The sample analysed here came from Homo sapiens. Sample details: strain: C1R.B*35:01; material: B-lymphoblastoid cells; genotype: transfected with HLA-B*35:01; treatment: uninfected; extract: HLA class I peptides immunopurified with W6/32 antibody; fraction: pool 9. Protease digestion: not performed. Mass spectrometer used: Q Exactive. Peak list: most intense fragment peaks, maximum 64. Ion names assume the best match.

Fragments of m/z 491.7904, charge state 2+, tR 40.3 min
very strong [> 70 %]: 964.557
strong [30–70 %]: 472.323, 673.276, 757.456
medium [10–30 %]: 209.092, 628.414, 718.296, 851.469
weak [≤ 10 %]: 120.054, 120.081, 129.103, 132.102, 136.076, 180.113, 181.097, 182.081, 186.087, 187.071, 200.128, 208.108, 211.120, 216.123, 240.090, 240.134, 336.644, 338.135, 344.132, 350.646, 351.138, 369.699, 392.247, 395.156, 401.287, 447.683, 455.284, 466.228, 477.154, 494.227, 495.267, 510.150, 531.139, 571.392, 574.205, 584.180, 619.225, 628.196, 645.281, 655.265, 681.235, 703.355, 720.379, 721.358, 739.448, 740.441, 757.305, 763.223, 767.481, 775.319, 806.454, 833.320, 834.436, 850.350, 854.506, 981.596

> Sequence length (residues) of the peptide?
It contains 9 residues.

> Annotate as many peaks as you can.
ion	m/z
y1 +L	132.10
y3 +RI	401.29
y4 +A	472.32
y5 +V	571.39
y6 +G	628.41
y7 +E	757.46
y8 +P	854.51
b7(2+)	369.70
b8 +I	851.47
y7-H2O	739.45
b2-H2O	208.11
b2-NH3	209.09
b3-NH3	338.14
b4-NH3	395.16
b5-NH3	494.23
b7-H2O	720.38
b7-NH3	721.36

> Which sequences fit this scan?
QPEGVARIL
Probability correct: 99%
Alternative assignments: none

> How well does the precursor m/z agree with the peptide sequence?
The calculated value is m/z 491.7876, and the resulting error is +5.6 ppm.

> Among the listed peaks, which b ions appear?
b7 and b8.

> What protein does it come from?
Microtubule cross-linking factor 2 (MTCL2, O94964), residues 1564 to 1572.

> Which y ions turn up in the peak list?
y1, y3, y4, y5, y6, y7 and y8.